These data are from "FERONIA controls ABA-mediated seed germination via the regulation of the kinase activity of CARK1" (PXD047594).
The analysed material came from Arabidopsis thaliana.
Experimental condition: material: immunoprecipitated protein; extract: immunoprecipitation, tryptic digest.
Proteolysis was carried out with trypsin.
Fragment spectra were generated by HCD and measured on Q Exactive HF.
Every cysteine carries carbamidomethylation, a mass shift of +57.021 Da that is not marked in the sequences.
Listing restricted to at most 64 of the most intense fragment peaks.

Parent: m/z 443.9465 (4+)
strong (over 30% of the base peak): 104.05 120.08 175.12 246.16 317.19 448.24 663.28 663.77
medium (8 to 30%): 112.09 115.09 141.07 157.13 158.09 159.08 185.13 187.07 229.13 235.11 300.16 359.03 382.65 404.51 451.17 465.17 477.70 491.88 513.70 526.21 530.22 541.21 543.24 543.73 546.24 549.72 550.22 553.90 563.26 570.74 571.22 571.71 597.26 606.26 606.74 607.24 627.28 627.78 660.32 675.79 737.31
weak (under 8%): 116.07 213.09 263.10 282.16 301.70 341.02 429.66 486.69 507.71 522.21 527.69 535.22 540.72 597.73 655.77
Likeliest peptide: unassigned
Neutral mass: 1771.757 Da